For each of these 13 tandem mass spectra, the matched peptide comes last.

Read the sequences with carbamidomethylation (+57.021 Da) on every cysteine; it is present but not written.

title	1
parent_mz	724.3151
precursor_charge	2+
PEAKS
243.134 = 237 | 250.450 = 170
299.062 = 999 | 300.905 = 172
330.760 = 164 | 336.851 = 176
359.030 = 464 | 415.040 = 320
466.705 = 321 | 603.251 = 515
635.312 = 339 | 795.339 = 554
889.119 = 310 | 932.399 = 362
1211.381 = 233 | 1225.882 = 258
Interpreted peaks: 635.312 -> y6; 795.339 -> y7; 932.399 -> y8; 466.705 -> y8^2; 603.251 -> y11^2; 243.134 -> b2
First choice: LESGEHCASTSNR - 0.90
Calculated mass: 1446.6158 Da | Organism: Pseudomonas aeruginosa | Measured neutral mass: 1446.616 Da | Residues whose order the peaks leave open: L1-E2, S3-E5, A8-R13

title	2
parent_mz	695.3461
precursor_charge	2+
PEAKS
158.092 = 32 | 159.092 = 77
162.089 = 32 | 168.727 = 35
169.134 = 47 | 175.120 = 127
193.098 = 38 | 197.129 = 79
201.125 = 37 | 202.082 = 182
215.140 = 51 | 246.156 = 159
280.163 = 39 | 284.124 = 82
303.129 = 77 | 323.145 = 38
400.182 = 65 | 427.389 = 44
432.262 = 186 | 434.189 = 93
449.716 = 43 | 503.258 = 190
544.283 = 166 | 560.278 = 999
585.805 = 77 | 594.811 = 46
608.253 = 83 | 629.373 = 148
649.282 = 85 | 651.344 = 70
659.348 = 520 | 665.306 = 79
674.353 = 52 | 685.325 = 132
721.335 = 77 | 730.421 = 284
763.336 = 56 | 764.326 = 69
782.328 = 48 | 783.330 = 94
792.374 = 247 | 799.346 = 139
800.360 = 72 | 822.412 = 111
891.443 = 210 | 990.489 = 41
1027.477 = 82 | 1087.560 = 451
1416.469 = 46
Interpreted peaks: 608.253 -> y6; 721.335 -> y7; 792.374 -> y8; 891.443 -> y9; 1087.560 -> y11; 544.283 -> y11^2; 594.811 -> y12^2; 202.082 -> b2; 303.129 -> b3; 400.182 -> b4; 585.805 -> y12-18^2; 651.344 -> b7-18
First choice: SNTPVVAISDDGSK - 0.99
Calculated mass: 1388.6783 Da | Measured neutral mass: 1388.678 Da | Residues whose order the peaks leave open: S1-N2, S9-K14

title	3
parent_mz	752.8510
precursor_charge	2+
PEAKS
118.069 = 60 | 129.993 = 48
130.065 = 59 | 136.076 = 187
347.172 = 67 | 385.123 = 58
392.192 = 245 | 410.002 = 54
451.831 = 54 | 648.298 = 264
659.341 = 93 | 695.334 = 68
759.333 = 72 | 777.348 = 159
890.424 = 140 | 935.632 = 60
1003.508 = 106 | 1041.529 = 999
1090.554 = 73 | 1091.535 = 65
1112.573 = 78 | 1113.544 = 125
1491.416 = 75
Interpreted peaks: 648.298 -> y6; 777.348 -> y7; 890.424 -> y8; 1003.508 -> y9; 695.334 -> y13^2; 759.333 -> y7-18
First choice: DGNQSLIEPM(ox)DAAK - 0.90
Calculated mass: 1503.6875 Da | Organism: Pseudomonas aeruginosa | Measured neutral mass: 1503.687 Da | Residues whose order the peaks leave open: G2-S5, P9-K14

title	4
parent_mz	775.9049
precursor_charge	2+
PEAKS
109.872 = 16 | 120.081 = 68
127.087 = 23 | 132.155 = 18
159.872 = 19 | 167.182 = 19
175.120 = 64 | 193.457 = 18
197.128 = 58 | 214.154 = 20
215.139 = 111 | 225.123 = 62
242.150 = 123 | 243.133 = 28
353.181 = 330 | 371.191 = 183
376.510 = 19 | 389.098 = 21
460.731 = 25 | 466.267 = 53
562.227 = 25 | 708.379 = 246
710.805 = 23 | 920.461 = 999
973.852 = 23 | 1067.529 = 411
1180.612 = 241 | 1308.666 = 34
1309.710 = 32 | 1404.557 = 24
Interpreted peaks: 175.120 -> y1; 708.379 -> y5; 920.461 -> y7; 460.731 -> y7^2; 1067.529 -> y8; 1180.612 -> y9; 1308.666 -> y10; 243.133 -> b2; 371.191 -> b3; 225.123 -> b2-18; 353.181 -> b3-18; 466.267 -> b4-18; 215.139 -> a2; 214.154 -> internal-LQ-28; 242.150 -> internal-LQ; 562.227 -> internal-PDWY; 120.081 -> immonium F
First choice: ELQLFPDWYLAR - 0.99
Calculated mass: 1549.7929 Da | Organism: Pseudomonas aeruginosa | Measured neutral mass: 1549.795 Da | Residues whose order the peaks leave open: E1-L2, P6-D7, W8-A11

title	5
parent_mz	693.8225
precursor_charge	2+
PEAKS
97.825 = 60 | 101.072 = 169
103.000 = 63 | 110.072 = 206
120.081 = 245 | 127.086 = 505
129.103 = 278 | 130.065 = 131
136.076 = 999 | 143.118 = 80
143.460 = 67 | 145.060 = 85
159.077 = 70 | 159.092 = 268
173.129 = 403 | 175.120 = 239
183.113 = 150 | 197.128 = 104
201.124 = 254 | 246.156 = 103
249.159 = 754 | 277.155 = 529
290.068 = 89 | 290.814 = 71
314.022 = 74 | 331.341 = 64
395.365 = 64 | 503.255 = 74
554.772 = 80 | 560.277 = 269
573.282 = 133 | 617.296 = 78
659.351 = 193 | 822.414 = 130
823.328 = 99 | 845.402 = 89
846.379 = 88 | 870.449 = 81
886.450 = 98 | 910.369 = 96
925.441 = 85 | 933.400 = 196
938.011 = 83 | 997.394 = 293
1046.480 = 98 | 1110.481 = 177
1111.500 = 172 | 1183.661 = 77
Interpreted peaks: 175.120 -> y1; 823.328 -> y6; 910.369 -> y7; 997.394 -> y8; 1110.481 -> y9; 277.155 -> b2; 933.400 -> y8-64; 1046.480 -> y9-64; 249.159 -> a2; 136.076 -> immonium Y; 159.092 -> immonium W
First choice: LYLSSADWM(ox)ER - 0.98
Calculated mass: 1385.6286 Da | Measured neutral mass: 1385.630 Da | Residues whose order the peaks leave open: L1-Y2, A6-E10

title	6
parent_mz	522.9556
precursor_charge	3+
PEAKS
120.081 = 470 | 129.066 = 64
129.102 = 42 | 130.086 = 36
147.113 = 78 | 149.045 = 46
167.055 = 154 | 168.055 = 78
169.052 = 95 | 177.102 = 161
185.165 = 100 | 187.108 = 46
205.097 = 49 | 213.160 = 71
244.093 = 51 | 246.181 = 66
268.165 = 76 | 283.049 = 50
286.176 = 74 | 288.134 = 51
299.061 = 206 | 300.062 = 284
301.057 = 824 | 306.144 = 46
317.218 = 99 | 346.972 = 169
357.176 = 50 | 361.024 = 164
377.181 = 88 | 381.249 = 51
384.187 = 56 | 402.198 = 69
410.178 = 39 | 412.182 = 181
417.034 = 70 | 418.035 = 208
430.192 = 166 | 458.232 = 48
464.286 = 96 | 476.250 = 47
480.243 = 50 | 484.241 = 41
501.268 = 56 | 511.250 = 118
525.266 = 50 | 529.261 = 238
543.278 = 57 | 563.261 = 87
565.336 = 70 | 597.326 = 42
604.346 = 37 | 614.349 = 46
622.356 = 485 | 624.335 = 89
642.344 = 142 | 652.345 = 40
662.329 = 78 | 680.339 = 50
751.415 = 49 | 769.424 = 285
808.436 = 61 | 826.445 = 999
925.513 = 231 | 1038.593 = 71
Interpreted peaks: 147.113 -> y1; 246.181 -> y2; 317.218 -> y3; 464.286 -> y4; 565.336 -> y5; 622.356 -> y6; 769.424 -> y7; 826.445 -> y8; 925.513 -> y9; 1038.593 -> y10; 129.066 -> b2; 244.093 -> b3; 430.192 -> b5; 529.261 -> b6; 642.344 -> b7; 129.102 -> y1-18; 130.086 -> y1-17; 604.346 -> y6-18; 751.415 -> y7-18; 808.436 -> y8-18; 412.182 -> b5-18; 511.250 -> b6-18; 624.335 -> b7-18; 402.198 -> a5; 501.268 -> a6; 614.349 -> a7; 177.102 -> internal-GF-28; 185.165 -> internal-VL-28; 187.108 -> internal-SV; 205.097 -> internal-GF; 213.160 -> internal-VL; 268.165 -> internal-SVV-18; 286.176 -> internal-SVV; 288.134 -> internal-FGT-18; 306.144 -> internal-FGT; 377.181 -> internal-GTFA; 120.081 -> immonium F
First choice: AGDSVVLVGFGTFAVK - 0.99
Calculated mass: 1565.8453 Da | Organism: Pseudomonas aeruginosa | Measured neutral mass: 1565.845 Da | Residues whose order the peaks leave open: A1-G2, S4-V5

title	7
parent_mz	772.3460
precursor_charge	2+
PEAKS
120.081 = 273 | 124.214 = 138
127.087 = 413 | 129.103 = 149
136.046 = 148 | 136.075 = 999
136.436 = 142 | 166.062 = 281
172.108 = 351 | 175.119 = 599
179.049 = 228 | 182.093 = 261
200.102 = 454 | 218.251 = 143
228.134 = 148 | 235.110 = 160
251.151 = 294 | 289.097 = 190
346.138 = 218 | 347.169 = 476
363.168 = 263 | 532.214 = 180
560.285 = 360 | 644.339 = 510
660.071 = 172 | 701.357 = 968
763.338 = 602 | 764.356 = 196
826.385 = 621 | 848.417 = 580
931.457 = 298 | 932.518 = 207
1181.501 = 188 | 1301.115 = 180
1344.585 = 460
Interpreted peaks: 175.119 -> y1; 347.169 -> y3; 644.339 -> y6; 701.357 -> y7; 848.417 -> y8; 1344.585 -> y12; 200.102 -> b2; 363.168 -> b3; 182.093 -> b2-18; 346.138 -> b3-17; 532.214 -> b5-17; 172.108 -> a2; 763.338 -> p-18^2; 120.081 -> immonium F; 136.075 -> immonium Y
First choice: QAYADM(ox)FGPTVGDR - 0.99
Calculated mass: 1542.6773 Da | Organism: Pseudomonas aeruginosa | Measured neutral mass: 1542.677 Da | Residues whose order the peaks leave open: Q1-A2, A4-M6, P9-V11, G12-D13

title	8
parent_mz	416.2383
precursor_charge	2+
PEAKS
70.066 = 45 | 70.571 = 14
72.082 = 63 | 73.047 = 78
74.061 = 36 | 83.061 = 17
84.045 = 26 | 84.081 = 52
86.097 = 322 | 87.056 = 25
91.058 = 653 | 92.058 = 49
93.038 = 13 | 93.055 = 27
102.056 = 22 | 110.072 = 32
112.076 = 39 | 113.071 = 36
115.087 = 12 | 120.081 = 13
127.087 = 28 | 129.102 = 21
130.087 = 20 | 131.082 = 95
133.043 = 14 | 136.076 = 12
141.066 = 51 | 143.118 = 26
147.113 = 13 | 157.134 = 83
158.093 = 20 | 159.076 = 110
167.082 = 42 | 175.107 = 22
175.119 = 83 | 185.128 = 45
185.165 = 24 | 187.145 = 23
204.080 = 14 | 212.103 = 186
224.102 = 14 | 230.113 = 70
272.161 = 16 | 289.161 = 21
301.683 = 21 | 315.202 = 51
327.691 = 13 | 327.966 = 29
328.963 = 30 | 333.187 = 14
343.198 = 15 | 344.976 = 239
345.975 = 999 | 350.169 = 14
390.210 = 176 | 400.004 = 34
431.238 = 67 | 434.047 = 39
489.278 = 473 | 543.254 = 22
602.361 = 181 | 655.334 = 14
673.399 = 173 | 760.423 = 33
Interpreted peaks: 175.119 -> y1; 289.161 -> y2; 390.210 -> y3; 489.278 -> y4; 602.361 -> y5; 301.683 -> y5^2; 673.399 -> y6; 760.423 -> y7; 159.076 -> b2; 230.113 -> b3; 343.198 -> b4; 158.093 -> y1-17; 141.066 -> b2-18; 212.103 -> b3-18; 131.082 -> a2; 315.202 -> a4; 272.161 -> internal-SAI; 72.082 -> immonium V; 74.061 -> immonium T; 86.097 -> immonium L/I; 87.056 -> immonium N
First choice: ASAIVTNR - 0.99
Calculated mass: 830.4610 Da | Organism: Pseudomonas aeruginosa | Measured neutral mass: 830.462 Da | Residues whose order the peaks leave open: none

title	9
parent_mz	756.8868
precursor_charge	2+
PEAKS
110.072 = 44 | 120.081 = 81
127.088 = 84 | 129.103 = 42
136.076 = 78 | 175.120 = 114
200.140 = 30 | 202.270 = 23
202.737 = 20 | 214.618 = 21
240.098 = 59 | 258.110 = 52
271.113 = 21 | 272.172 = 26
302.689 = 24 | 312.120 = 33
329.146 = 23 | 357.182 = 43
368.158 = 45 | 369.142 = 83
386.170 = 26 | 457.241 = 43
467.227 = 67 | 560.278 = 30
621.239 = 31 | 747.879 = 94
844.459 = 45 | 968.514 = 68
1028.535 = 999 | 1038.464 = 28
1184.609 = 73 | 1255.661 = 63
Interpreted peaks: 175.120 -> y1; 844.459 -> y7; 1028.535 -> y9; 1184.609 -> y11; 1255.661 -> y12; 258.110 -> b2; 329.146 -> b3; 386.170 -> b4; 457.241 -> y8-18^2; 240.098 -> b2-18; 312.120 -> b3-17; 368.158 -> b4-18; 369.142 -> b4-17; 467.227 -> b5-18; 747.879 -> p-18^2
First choice: QEAGVPSVQEALER - 0.90
Calculated mass: 1511.7580 Da | Organism: Pseudomonas aeruginosa | Measured neutral mass: 1511.759 Da | Residues whose order the peaks leave open: Q1-E2, P6-S7, V8-E13

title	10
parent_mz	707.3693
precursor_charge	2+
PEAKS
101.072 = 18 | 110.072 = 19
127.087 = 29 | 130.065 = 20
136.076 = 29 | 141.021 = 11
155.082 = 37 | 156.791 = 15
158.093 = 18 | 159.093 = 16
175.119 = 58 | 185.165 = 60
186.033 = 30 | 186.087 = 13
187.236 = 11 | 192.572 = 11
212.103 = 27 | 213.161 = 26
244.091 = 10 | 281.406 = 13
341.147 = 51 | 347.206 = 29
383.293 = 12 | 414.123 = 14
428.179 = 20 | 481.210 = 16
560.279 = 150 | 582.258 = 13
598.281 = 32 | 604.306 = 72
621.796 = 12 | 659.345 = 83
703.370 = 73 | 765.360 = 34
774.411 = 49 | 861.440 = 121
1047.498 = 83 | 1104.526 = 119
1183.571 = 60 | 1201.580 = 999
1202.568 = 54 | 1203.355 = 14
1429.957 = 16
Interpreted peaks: 175.119 -> y1; 347.206 -> y3; 604.306 -> y5; 703.370 -> y6; 774.411 -> y7; 861.440 -> y8; 1047.498 -> y10; 1104.526 -> y11; 1201.580 -> y12; 213.161 -> b2; 158.093 -> y1-17; 1183.571 -> y12-18; 185.165 -> a2; 127.087 -> internal-PG-28; 155.082 -> internal-PG; 212.103 -> internal-PGG; 244.091 -> internal-GGE; 341.147 -> internal-PGGE; 428.179 -> internal-PGGES; 101.072 -> immonium Q
First choice: LVPGGESAVQEATR - 0.99
Calculated mass: 1412.7260 Da | Measured neutral mass: 1412.724 Da | Residues whose order the peaks leave open: L1-V2, G5-E6, Q10-E11, A12-T13

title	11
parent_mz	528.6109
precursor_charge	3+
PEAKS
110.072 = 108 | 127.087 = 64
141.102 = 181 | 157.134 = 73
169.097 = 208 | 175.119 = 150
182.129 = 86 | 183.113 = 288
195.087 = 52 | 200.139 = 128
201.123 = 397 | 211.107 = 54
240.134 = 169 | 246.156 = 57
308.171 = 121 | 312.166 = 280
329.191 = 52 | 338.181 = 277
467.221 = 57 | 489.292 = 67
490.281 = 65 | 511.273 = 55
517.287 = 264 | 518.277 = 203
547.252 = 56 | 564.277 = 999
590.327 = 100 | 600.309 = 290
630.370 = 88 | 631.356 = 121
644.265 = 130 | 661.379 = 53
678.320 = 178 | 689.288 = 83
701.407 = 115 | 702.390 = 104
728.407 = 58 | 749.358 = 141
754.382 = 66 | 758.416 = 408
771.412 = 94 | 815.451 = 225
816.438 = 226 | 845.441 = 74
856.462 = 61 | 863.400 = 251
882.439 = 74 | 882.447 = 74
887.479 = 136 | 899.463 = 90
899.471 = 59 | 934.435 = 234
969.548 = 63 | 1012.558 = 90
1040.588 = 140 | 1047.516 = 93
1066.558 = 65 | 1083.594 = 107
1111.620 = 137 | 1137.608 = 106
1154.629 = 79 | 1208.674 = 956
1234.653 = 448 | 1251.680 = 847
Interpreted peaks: 175.119 -> y1; 518.277 -> y5; 631.356 -> y6; 728.407 -> y7; 856.462 -> y8; 211.107 -> b2; 1066.558 -> b9; 1137.608 -> b10; 183.113 -> a2
First choice: (pyro)-QVQFIEQPIAASNR - 0.90
Calculated mass: 1582.8104 Da | Organism: Pseudomonas aeruginosa | Measured neutral mass: 1582.811 Da | Residues whose order the peaks leave open: Q1-V2, Q3-E6, A11-N13

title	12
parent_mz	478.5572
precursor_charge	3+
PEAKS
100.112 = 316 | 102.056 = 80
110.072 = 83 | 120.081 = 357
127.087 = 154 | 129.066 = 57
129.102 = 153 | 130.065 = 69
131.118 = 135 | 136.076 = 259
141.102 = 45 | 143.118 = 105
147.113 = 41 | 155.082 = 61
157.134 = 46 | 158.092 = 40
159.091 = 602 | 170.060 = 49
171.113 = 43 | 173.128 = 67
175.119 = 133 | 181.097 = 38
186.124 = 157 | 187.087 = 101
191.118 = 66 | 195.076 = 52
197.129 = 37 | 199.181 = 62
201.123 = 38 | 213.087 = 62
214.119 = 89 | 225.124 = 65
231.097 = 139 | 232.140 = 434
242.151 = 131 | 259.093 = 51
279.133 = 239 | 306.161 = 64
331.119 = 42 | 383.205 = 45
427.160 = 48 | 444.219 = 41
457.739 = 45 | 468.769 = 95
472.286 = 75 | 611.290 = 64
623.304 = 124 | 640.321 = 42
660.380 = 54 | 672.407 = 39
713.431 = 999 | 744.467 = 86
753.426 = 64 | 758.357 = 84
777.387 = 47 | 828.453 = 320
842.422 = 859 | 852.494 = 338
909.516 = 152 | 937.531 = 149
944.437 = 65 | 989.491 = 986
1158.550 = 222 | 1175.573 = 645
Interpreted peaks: 175.119 -> y1; 232.140 -> y2; 444.219 -> y4; 842.422 -> y8; 989.491 -> y9; 1175.573 -> y10; 259.093 -> b2; 158.092 -> y1-17; 640.321 -> y6-17; 1158.550 -> y10-17; 427.160 -> b3-18; 102.056 -> a1; 231.097 -> a2; 213.087 -> internal-PD; 120.081 -> immonium F; 159.091 -> immonium W
First choice: EEWFGQGRPDGR - 0.99
Calculated mass: 1432.6484 Da | Organism: Pseudomonas aeruginosa | Measured neutral mass: 1432.650 Da | Residues whose order the peaks leave open: G5-R8, P9-D10

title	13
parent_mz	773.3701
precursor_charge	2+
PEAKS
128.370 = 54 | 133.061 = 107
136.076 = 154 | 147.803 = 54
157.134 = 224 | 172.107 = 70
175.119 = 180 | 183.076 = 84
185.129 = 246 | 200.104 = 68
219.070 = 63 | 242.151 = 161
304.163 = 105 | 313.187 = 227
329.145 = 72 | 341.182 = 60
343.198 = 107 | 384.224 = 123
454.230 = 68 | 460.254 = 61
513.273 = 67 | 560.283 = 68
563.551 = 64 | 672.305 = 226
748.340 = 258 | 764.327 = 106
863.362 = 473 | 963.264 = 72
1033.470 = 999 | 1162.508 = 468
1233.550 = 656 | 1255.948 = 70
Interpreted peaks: 175.119 -> y1; 304.163 -> y2; 460.254 -> y4; 748.340 -> y6; 863.362 -> y7; 1033.470 -> y9; 1162.508 -> y10; 1233.550 -> y11; 185.129 -> b2; 313.187 -> b3; 384.224 -> b4; 513.273 -> b5; 672.305 -> y12-18^2; 157.134 -> a2; 172.107 -> internal-QA-28; 200.104 -> internal-QA; 242.151 -> internal-LQ; 329.145 -> internal-QAE
First choice: ALQAEGIDCQGVER - 0.99
Calculated mass: 1544.7253 Da | Measured neutral mass: 1544.726 Da | Residues whose order the peaks leave open: A1-L2, G6-I7, C9-Q10, G11-V12

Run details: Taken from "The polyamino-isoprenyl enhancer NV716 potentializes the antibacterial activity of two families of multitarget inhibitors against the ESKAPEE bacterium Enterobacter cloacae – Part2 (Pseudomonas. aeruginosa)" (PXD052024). The biological source of the sample is Pseudomonas aeruginosa BWHPSA046. Lysate (1 mg/mL) incubated with CyC32yne 200 µM or DMSO overnight; click reaction with desthiobiotin-PEG3-azide; acetone precipitation; streptavidin enrichment; in-gel trypsin digestion; nanoLC-MS/MS on Q Exactive Plus (HCD). Proteins were subjected to digestion with trypsin. Which instrument? Q Exactive Plus. Fragment peaks have been charge-reduced to 1+ wherever their charge could be determined.